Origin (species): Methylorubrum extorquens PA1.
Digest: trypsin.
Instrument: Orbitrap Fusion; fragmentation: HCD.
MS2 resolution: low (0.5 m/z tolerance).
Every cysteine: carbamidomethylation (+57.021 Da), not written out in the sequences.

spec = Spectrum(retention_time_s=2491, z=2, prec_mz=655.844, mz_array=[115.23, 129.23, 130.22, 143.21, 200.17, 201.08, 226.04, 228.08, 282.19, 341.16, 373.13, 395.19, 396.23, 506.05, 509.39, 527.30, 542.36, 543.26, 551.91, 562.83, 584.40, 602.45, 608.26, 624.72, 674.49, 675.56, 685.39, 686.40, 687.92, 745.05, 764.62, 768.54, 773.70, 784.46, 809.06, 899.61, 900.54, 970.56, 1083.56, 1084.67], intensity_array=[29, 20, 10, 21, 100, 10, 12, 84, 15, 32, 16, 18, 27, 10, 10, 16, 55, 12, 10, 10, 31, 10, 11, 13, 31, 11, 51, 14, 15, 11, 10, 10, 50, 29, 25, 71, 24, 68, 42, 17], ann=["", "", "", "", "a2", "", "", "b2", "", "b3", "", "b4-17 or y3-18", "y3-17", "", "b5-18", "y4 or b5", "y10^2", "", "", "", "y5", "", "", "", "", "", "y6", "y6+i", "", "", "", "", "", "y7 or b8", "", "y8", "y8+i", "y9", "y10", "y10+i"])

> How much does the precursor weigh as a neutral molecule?
A neutral mass of 1309.673 Da follows from (m/z − 1.00728) × 2.

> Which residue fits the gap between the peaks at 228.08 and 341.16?
Measured gap 113.08 versus residue mass 113.08: a match to leucine or isoleucine (L/I).

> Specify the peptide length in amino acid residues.
12 amino acid residues.

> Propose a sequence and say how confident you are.
NILADVTGNTHR - 0.99

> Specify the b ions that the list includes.
b2 and b3.

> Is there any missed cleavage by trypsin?
No, none.

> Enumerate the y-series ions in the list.
y5, y6, y8, y9 and y10.